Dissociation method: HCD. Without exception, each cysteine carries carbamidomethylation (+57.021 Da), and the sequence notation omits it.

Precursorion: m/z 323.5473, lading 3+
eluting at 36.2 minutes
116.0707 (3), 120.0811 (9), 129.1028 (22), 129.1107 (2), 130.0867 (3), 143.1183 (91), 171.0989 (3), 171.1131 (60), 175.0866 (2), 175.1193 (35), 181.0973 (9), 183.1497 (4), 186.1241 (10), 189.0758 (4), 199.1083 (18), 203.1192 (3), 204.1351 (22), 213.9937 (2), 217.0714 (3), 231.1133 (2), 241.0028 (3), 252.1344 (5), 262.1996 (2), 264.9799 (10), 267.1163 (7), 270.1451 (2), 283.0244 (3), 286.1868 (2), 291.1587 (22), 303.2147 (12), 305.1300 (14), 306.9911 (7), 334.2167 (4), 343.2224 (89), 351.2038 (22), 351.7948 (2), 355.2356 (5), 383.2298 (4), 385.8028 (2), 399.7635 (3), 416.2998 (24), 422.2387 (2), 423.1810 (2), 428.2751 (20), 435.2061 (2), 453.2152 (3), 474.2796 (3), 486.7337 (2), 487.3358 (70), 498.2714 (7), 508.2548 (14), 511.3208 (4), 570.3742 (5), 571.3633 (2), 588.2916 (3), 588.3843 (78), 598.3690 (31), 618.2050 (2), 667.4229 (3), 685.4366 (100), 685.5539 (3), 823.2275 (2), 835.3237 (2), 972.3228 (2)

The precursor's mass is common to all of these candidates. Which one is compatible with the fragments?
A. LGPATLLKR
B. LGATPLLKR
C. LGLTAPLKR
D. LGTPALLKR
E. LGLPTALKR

Selected: E, LGLPTALKR.

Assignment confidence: firm
Peak annotations: 143.12 (a2+), 171.11 (b2+), 175.12 (y1+), 181.10 (internal-PT-H2O), 199.11 (internal-PT), 252.13 (internal-PTA-H2O), 270.15 (internal-PTA), 286.19 (y2-NH3+), 303.21 (y2+), 334.22 (y6-H2O++), 343.22 (y6++), 383.23 (internal-LPTA), 399.76 (y7++), 416.30 (y3+), 428.28 (y8++), 487.34 (y4+), 570.37 (y5-H2O+), 571.36 (y5-NH3+), 588.38 (y5+), 667.42 (y6-H2O+), 685.44 (y6+)